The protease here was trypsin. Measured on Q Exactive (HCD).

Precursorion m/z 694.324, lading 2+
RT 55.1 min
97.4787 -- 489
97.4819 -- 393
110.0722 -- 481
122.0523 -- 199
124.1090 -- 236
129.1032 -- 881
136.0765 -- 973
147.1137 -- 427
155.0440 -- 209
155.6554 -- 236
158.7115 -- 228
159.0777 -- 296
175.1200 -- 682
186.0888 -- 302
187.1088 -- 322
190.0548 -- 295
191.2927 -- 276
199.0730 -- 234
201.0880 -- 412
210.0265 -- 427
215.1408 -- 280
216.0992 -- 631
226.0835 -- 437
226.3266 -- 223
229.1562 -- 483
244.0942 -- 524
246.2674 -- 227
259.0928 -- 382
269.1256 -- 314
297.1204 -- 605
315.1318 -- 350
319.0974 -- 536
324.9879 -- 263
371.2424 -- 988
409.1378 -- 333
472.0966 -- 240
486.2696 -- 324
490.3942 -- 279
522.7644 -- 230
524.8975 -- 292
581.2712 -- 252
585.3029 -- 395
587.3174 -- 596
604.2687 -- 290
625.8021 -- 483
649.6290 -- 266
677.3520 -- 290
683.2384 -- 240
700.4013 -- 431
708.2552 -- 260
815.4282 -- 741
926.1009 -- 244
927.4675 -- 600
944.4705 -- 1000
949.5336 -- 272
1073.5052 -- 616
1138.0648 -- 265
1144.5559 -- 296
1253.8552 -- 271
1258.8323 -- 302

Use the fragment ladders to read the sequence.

The uncharged mass of the precursor at m/z 694.324 (2+) is 1386.633 Da.

y ladder, starting at 19.018 for water plus a proton, read from the C-terminus:
y1 175.1200: +156.1022 = R
y3 371.2424: +196.1224 = a gap that could be P + V
y4 486.2696: +115.0272 = D
y5 587.3174: +101.0478 = T
y6 700.4013: +113.0839 = L/I
y7 815.4282: +115.0269 = D
y8 944.4705: +129.0423 = E
y10 1144.5559: +200.0854 = a gap that could be A + E
What remains between the final y ion and the whole peptide (MH+)? 243.08 = a gap that could be D + Q, or E + N, or G + W

Take a proton (1.007) as the start and read the b series from the N-terminus:
b2 244.0942: +243.0869 = a gap that could be D + Q, or E + N, or G + W
b3 315.1318: +71.0376 = A

Joining the ladders at b 315.1318 and y 944.4705: 129.05 = E

So far the sequence reads [243.0869 Da]AEEDLTD[196.1224 Da]R, with masses in place of the unread parts. Any L could be I.

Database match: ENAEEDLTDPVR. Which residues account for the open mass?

243.0869 Da is EN, whose residues add up to 243.086.
196.1224 Da is PV, whose residues add up to 196.121.
Its calculated mass is 1386.626 Da, and the precursor gives 1386.633.

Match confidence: 99%
Ions assigned:
y_1	175.1200
a_2	216.0992
b_2-H2O	226.0835
b_2	244.0942
b_3-H2O	297.1204
b_3	315.1318
y_3	371.2424
y_4	486.2696
y_5	587.3174
y_6	700.4013
y_7	815.4282
y_8	944.4705
y_10	1144.5559